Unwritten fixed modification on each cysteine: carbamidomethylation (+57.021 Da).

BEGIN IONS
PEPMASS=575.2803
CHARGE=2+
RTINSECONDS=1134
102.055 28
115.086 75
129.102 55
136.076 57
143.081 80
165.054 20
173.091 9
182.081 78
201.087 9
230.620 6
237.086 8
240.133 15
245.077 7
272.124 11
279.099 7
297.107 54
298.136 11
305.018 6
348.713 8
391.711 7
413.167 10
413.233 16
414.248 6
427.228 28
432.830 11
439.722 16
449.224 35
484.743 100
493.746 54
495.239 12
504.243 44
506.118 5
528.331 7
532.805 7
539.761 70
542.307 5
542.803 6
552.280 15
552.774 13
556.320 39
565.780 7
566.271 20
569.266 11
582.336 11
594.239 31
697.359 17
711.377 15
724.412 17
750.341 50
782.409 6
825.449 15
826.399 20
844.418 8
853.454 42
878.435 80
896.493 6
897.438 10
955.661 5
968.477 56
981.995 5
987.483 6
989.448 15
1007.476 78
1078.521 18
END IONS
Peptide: AAEKRPAEDY [99%]
Formula: C49H76N14O18; Precursor error: -0.1 ppm; Measured neutral mass: 1148.546 Da; Residues whose order the peaks leave open: P6-A7
Labelled peaks: b9^2 (484.743); b2 (143.081); y7 (878.435); y1 (182.081); y8 (1007.476); a2 (115.086); y9^2 (539.761); immonium Y (136.076); b9 (968.477); y2 (297.107); y6 (750.341); y8^2 (504.243); b8 (853.454); b5 (556.320); y5 (594.239); b8^2 (427.228); immonium E (102.055); parent-H2O^2 (566.271); y9 (1078.521); b7 (724.412); y7^2 (439.722); y8-H2O^2 (495.239); b3 (272.124); internal PAED (413.167); internal AE (201.087); internal AE-CO (173.091); internal ED (245.077); y2-H2O (279.099); internal EKR (414.248)

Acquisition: The sample was prepared from Homo sapiens. The technique used to fragment the peptides was HCD.